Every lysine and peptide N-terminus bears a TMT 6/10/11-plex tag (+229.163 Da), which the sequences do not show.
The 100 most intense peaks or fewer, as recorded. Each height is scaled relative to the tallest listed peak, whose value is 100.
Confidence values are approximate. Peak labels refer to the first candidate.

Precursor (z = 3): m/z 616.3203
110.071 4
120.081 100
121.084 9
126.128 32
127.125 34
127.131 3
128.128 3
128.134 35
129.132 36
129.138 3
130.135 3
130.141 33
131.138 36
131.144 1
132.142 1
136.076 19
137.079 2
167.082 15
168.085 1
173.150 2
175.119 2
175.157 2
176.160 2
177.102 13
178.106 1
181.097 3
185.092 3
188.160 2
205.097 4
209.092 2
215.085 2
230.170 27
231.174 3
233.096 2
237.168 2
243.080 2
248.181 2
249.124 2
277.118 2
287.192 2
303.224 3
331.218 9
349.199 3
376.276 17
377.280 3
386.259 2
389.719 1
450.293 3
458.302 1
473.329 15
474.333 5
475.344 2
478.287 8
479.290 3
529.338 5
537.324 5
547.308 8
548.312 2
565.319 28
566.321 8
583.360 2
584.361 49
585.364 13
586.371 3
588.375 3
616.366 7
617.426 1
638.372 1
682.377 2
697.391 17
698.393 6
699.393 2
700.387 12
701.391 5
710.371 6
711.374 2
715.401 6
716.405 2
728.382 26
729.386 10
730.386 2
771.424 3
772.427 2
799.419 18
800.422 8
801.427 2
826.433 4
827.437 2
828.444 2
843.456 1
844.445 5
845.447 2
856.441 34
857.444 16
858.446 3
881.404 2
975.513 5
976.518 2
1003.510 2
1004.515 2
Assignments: 376.276: y1, 473.329: y2, 237.168: y2^2+, 584.361: y3, 715.401: y4, 844.445: y5, 331.218: b1, 478.287: b2, 565.319: b3, 728.382: b4, 799.419: b5, 856.441: b6, 1003.510: b7, 697.391: y4-H2O, 826.433: y5-H2O, 547.308: b3-H2O, 710.371: b4-H2O, 303.224: a1, 450.293: a2, 537.324: a3, 700.387: a4, 771.424: a5, 828.444: a6, 975.513: a7, 177.102: internal-GF-CO, 181.097: internal-Q(-nh3)P-CO, 205.097: internal-GF, 209.092: internal-Q(-nh3)P, 215.085: internal-MQ(-nh3)-CO, 243.080: internal-MQ(-nh3), 249.124: internal-FE-CO, 277.118: internal-FE, 120.081: imm. F, 136.076: imm. Y, 230.170: cleaved tag, 126.128: reporter, 127.125: reporter, 127.131: reporter, 128.128: reporter, 128.134: reporter, 129.132: reporter, 129.138: reporter, 130.135: reporter, 130.141: reporter, 131.138: reporter, 131.144: reporter, 121.084: imm. F isotope, 132.142: reporter isotope, 137.079: imm. Y isotope, 178.106: internal-GF-CO isotope, 231.174: cleaved tag isotope, 377.280: y1 isotope, 474.333: y2 isotope, 479.290: b2 isotope, 548.312: b3-H2O isotope, 566.321: b3 isotope, 585.364: y3 isotope, 586.371: y3 2nd isotope, 698.393: y4-H2O isotope, 699.393: y4-H2O 2nd isotope, 701.391: a4 isotope, 711.374: b4-H2O isotope, 716.405: y4 isotope, 729.386: b4 isotope, 730.386: b4 2nd isotope, 772.427: a5 isotope, 800.422: b5 isotope, 801.427: b5 2nd isotope, 827.437: y5-H2O isotope, 845.447: y5 isotope, 857.444: b6 isotope, 858.446: b6 2nd isotope, 976.518: a7 isotope, 1004.515: b7 isotope
Potential peptides: {"TFSYAGFEMQ(-nh3)PK": "75%", "something else": "25%"}
Neutral mass: 1845.939 Da

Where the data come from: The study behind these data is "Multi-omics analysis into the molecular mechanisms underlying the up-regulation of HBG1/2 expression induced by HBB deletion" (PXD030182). This one is from Homo sapiens. Experimental condition: strain: HUDEP2; material: cells; mixed conditions: wild type and HBB knockout. Digestion was done with trypsin. Precursors were fragmented using HCD; instrument: LTQ Orbitrap.